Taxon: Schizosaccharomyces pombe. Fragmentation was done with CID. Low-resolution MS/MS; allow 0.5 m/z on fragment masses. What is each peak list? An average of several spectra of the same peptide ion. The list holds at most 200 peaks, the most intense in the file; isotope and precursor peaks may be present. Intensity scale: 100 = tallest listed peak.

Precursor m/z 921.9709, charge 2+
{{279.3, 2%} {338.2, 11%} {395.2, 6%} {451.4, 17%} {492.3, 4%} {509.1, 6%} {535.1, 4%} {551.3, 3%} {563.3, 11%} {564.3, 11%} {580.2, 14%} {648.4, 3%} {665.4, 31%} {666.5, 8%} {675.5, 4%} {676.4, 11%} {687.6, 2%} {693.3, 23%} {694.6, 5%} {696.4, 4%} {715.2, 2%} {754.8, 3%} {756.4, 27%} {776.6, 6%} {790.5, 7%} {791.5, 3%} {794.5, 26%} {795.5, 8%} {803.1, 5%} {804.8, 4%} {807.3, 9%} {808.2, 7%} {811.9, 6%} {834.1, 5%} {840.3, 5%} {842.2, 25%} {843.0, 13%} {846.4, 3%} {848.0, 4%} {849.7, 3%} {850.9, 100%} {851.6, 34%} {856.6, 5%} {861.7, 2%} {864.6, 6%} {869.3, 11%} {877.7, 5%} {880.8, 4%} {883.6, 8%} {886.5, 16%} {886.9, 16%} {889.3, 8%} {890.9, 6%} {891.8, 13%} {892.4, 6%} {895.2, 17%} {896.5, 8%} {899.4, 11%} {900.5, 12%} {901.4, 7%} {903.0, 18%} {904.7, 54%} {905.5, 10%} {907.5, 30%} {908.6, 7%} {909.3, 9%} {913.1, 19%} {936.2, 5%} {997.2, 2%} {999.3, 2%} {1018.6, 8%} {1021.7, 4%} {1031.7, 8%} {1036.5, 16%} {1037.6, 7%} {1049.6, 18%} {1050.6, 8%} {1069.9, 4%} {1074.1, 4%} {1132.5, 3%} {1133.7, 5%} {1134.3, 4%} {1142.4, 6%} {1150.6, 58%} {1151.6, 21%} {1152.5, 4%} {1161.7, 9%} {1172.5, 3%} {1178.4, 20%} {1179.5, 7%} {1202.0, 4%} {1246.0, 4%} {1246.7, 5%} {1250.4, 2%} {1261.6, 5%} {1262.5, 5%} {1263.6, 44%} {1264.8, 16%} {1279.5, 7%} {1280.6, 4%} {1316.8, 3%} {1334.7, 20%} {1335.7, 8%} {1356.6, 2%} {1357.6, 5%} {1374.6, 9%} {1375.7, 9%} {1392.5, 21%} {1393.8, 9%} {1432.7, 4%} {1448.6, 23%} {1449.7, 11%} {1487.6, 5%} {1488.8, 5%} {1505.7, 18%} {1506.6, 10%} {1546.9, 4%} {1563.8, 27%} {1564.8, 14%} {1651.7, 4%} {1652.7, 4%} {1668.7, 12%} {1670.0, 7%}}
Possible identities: {"AAHDNALNELETLLYR": "very strong"}
PTMs: none; Theoretical neutral mass: 1841.9272 Da; Share of listed intensity explained: 59%; Bond coverage: 15 of 15; Organism: Schizosaccharomyces pombe; Residues whose order the peaks leave open: none
Annotated peaks: {"338.2": "y2", "395.2": "b4", "451.4": "y3", "492.3": "b5-NH3", "509.1": "b5", "563.3": "b6-NH3", "564.3": "y4", "580.2": "b6", "648.4": "y5-NH3", "665.4": "y5", "666.5": "y5 isotope", "676.4": "b7-NH3", "693.3": "b7", "794.5": "y6", "795.5": "y6 isotope", "807.3": "b8", "850.9": "y14 2+", "886.5": "y15 2+", "907.5": "y7", "908.6": "y7 isotope", "913.1": "prec-H2O 2+", "1018.6": "y8-H2O", "1036.5": "y8", "1037.6": "y8 isotope", "1049.6": "b10", "1050.6": "b10 isotope", "1132.5": "y9-H2O", "1150.6": "y9", "1151.6": "y9 isotope", "1178.4": "b11", "1179.5": "b11 isotope", "1246.7": "y10-NH3", "1261.6": "b12-H2O", "1263.6": "y10", "1279.5": "b12", "1280.6": "b12 isotope", "1334.7": "y11", "1335.7": "y11 isotope", "1374.6": "b13-H2O", "1375.7": "b13-H2O isotope", "1392.5": "b13", "1448.6": "y12", "1449.7": "y12 isotope", "1488.8": "b14-NH3", "1505.7": "b14", "1506.6": "b14 isotope", "1563.8": "y13", "1564.8": "y13 isotope", "1651.7": "b15-NH3", "1652.7": "b15-NH3 isotope", "1668.7": "b15"}